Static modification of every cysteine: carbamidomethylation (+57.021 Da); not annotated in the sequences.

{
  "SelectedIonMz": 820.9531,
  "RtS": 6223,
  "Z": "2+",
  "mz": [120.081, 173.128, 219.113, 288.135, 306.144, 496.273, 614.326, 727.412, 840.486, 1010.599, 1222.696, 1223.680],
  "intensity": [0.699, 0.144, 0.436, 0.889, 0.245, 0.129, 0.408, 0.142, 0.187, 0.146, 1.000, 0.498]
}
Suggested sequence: FASIPDAVLIPVEGGR (99%)
Modifications: none
Backbone bonds with an ion: 7 of 15
Residues whose order the peaks leave open: F1-A2, P5-D6, A7-V8, P11-R16
Assigned peaks:
ion	m/z
imm. F	120.08
b2	219.11
b3-18	288.14
b3	306.14
internal-PDAVL	496.27
y6	614.33
y7	727.41
y8	840.49
y10	1010.60
y12	1222.70

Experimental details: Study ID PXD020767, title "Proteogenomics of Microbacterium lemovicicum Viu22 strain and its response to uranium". Organism: Microbacterium sp. LEw-1055. Proteins separated by SDS-PAGE, bands sliced and digested with trypsin; peptides analysed by nanoLC-MS/MS on a Q Exactive HF with a 180-min gradient. Sample conditions: strain: Viu22. The protease here was trypsin. The mass spectrometer was Q Exactive HF.